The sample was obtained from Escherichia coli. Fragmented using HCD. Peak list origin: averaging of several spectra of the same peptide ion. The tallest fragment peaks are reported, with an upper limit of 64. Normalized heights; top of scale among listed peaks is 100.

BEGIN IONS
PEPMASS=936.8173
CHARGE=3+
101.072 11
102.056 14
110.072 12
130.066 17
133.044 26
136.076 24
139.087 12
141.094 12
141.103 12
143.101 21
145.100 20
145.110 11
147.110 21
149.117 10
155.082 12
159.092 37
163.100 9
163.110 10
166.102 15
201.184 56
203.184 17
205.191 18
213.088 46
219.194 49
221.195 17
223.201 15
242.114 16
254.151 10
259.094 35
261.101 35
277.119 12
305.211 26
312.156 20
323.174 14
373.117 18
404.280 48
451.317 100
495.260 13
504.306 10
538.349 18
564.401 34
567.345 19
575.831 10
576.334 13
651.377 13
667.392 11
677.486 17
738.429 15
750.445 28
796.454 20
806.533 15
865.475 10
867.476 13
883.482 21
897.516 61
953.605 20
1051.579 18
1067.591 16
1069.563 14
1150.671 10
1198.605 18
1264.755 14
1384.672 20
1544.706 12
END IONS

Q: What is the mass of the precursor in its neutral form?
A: 2807.430 Da, from (m/z − 1.00728) × 3.

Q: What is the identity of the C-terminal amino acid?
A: Lysine, symbol K.

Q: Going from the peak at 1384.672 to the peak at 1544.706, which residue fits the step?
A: The gap amounts to 160.034; the matching residue is cysteine (C) with carbamidomethylation at residue mass 160.031.

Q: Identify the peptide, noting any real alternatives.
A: (+304.21)-VYTQSWEGEC(+57.02)PDVFELIK(+304.21)
Probability correct: 99%
Alternative assignments: n/a

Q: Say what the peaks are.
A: y1 = 451.317, y2 = 564.401, y3 = 677.486, y4 = 806.533, y5 = 953.605, y8 = 1264.755, b1 = 404.280, b2 = 567.345, b4 = 796.454, b5 = 883.482, b6 = 1069.563, b7 = 1198.605, b9 = 1384.672, b10 = 1544.706, y7-NH3 = 1150.671, y7-NH3²⁺ = 575.831, b5-H2O = 865.475, internal PDV = 312.156, internal C(+57.02)PD = 373.117, imm Q = 101.072, imm E = 102.056, imm C(cam) = 133.044, imm Y = 136.076, imm W = 159.092, cleaved tag = 305.211, y7-NH3²⁺ M+1 = 576.334